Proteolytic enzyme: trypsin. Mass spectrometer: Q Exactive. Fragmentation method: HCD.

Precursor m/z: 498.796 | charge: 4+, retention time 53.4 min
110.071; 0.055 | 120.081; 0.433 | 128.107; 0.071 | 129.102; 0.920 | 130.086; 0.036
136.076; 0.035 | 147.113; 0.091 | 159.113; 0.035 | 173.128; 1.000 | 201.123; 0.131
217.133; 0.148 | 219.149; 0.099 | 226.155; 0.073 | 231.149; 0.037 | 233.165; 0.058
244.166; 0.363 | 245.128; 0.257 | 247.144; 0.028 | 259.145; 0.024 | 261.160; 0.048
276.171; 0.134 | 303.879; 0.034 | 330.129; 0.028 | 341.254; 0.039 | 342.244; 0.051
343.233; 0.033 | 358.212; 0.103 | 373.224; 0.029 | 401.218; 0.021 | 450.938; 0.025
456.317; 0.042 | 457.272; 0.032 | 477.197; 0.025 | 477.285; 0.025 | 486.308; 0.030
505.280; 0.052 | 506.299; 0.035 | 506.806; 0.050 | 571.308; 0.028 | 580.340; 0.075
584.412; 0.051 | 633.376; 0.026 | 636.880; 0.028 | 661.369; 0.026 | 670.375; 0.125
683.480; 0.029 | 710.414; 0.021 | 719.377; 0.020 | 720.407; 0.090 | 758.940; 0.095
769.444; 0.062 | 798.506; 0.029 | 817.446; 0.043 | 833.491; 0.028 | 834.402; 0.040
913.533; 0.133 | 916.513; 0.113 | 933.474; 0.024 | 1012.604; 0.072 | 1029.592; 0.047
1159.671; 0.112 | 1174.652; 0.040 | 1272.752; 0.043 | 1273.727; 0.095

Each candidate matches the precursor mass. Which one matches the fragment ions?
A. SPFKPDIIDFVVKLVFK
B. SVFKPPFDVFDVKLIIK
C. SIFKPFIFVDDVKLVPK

C, SIFKPFIFVDDVKLVPK.

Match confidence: confident
What each peak is:
120.081  imm. F
129.102  y1-H2O
130.086  y1-NH3
147.113  y1
173.128  a2
201.123  b2
217.133  internal-PF-CO
219.149  internal-FV-CO
226.155  y2-H2O
233.165  internal-IF-CO
244.166  y2
245.128  internal-PF
247.144  internal-FV
261.160  internal-IF
276.171  internal-FK
330.129  internal-VDD
341.254  internal-VKL
342.244  y6 2+
343.233  y3
358.212  internal-PFI
373.224  internal-FKP
456.317  y4
457.272  y8 2+
477.197  internal-FVDD
486.308  internal-IFKP
505.280  internal-PFIF
506.299  y13 3+
506.806  y9 2+
580.340  y10 2+
584.412  y5
636.880  y11 2+
683.480  y6
710.414  y12 2+
719.377  internal-PFIFVD
720.407  b6
758.940  y13 2+
798.506  y7
833.491  b7
913.533  y8
1012.604  y9
1159.671  y10
1272.752  y11